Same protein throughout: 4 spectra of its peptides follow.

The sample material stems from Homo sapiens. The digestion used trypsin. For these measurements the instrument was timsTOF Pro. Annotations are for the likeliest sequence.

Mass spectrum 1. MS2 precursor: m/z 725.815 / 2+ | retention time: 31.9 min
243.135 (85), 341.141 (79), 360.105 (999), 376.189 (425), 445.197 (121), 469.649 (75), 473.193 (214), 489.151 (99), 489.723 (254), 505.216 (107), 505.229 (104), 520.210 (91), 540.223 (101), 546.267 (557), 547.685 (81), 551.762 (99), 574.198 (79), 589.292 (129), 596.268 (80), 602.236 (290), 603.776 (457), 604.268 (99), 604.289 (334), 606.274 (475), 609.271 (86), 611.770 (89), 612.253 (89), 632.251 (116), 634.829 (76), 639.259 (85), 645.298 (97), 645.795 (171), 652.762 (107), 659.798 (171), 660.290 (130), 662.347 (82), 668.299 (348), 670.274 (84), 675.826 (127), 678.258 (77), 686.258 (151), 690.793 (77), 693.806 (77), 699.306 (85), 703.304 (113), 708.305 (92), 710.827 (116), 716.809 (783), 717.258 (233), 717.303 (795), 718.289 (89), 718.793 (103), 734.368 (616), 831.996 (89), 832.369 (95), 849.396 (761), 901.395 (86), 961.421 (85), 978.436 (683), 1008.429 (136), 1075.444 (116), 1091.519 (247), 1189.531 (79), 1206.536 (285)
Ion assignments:
m/z 376.189: y3 +NDK
m/z 505.229: y4 +E
m/z 606.274: y5 +T
m/z 734.368: y6 +K
m/z 849.396: y7 +D
m/z 978.436: y8 +E
m/z 489.723: y8++
m/z 1091.519: y9 +L
m/z 546.267: y9++
m/z 1206.536: y10 +D
m/z 603.776: y10++
m/z 668.299: y11++ +E
m/z 360.105: b3 +DED
m/z 473.193: b4 +L
m/z 602.236: b5 +E
m/z 717.258: b6 +D
m/z 1075.444: b9 +KTE
m/z 652.762: b11++ +ND
m/z 832.369: y7-NH3
m/z 961.421: y8-NH3
m/z 1189.531: y10-NH3
m/z 445.197: a4
m/z 716.809: prec-H2O++
m/z 717.303: prec-NH3++
m/z 243.135: int(LE)
Possible identities: {"DEDLEDKTENDK": "99%"}

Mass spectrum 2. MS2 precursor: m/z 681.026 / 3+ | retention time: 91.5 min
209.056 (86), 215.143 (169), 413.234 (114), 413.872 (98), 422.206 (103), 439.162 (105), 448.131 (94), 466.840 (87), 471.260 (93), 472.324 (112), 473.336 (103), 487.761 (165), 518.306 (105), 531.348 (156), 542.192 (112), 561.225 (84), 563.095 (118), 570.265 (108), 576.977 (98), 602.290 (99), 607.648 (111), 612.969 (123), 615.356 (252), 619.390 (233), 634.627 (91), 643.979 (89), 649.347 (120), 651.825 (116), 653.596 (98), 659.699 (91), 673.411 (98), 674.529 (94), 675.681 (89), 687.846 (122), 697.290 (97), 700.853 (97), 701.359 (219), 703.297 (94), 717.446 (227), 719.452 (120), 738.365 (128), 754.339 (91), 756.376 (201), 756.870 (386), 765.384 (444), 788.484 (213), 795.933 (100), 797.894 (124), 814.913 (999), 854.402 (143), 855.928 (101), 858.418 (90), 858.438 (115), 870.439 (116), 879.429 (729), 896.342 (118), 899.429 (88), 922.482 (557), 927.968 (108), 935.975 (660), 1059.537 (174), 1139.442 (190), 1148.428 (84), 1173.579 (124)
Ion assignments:
m/z 472.324: y4
m/z 619.390: y5 +F
m/z 922.482: y7 +C[+71.0371]E
m/z 1059.537: y8 +H
m/z 1173.579: y9 +N
m/z 700.853: y11++ +NL
m/z 765.384: y12++ +E
m/z 814.913: y13++ +V
m/z 879.429: y14++ +E
m/z 935.975: y15++ +I
m/z 413.234: b4
m/z 756.376: y12-H2O++
m/z 756.870: y12-NH3++
m/z 870.439: y14-H2O++
m/z 738.365: b7-NH3
Possible identities: {"GIIEVENLNHC[+71.0371]EFALLR": "99%"}

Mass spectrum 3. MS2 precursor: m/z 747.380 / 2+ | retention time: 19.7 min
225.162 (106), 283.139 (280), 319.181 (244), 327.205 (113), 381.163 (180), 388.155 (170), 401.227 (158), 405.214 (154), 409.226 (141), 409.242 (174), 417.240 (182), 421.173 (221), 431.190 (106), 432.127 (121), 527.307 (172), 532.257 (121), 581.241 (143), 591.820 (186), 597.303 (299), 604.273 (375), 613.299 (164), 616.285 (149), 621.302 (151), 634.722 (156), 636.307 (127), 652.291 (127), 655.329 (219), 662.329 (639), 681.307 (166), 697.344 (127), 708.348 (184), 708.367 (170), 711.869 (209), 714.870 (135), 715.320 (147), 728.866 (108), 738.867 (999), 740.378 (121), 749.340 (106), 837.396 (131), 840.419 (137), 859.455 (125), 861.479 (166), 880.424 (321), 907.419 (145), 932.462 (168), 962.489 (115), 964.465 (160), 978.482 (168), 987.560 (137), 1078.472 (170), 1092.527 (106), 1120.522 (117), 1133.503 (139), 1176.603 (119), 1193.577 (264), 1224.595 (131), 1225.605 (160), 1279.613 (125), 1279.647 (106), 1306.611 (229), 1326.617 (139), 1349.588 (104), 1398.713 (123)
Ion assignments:
m/z 417.240: y4
m/z 708.367: y6 +YQ
m/z 837.396: y7 +E
m/z 1224.595: y11
m/z 662.329: y12++ +V
m/z 711.869: y13++ +V
m/z 327.205: b4
m/z 1176.603: b11
m/z 532.257: y9-NH3++
m/z 604.273: y11-NH3++
m/z 1306.611: y12-NH3
m/z 738.867: prec-NH3++
m/z 421.173: int(EYQ)
m/z 1225.605: y11 iso1
Possible identities: {"AVVGSDKEYQVNGK": "99%"}

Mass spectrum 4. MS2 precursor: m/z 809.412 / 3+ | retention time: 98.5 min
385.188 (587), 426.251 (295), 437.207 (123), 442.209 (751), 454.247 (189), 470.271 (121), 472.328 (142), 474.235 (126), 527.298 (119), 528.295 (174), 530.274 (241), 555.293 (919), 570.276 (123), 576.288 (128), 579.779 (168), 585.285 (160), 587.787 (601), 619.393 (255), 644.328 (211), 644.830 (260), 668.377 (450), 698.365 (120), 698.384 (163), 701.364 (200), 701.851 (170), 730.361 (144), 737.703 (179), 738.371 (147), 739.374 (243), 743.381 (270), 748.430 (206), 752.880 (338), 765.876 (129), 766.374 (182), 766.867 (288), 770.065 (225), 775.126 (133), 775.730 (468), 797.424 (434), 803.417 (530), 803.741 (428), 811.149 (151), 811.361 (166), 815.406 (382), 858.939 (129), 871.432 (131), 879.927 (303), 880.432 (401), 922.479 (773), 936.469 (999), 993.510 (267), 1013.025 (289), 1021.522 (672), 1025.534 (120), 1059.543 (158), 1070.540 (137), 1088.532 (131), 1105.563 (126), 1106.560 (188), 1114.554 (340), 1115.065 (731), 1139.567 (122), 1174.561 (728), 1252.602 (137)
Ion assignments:
m/z 472.328: y4
m/z 619.393: y5 +F
m/z 748.430: y6 +E
m/z 922.479: y7 +C[+71.0371]
m/z 1059.543: y8 +H
m/z 530.274: y8++
m/z 1174.561: y9 +N[+0.9840]
m/z 587.787: y9++
m/z 644.328: y10++ +L
m/z 765.876: y12++ +EN
m/z 815.406: y13++ +V
m/z 879.927: y14++ +E
m/z 936.469: y15++ +I
m/z 1021.522: y17++ +GI
m/z 1114.554: y18++ +W
m/z 743.381: y18+++
m/z 775.730: y19+++ +P
m/z 385.188: b3 +TPW
m/z 442.209: b4 +G
m/z 555.293: b5 +I
m/z 668.377: b6 +I
m/z 797.424: b7 +E
m/z 1025.534: b9 +VE
m/z 1139.567: b10 +N
m/z 752.880: b13++ +LN[+0.9840]H
m/z 1105.563: y18-H2O++
m/z 527.298: a5
m/z 803.417: prec-H2O+++
m/z 803.741: prec-NH3+++
m/z 454.247: int(PWGI)
m/z 644.830: y10++ iso1
m/z 766.374: y12++ iso1
m/z 880.432: y14++ iso1
m/z 1115.065: y18++ iso1
Possible identities: {"TPWGIIEVENLN[+0.9840]HC[+71.0371]EFALLR": "98%"}

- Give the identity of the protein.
  Neuronal-specific septin-3 (SEPTIN3, Q9UH03).

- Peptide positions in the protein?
  DEDLEDKTENDK (242-253), AVVGSDKEYQVNGK (262-275), TPWGIIEVENLNHCEFALLR (282-301), GIIEVENLNHCEFALLR (285-301).

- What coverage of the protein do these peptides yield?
  Coverage 13% (46/358 residues).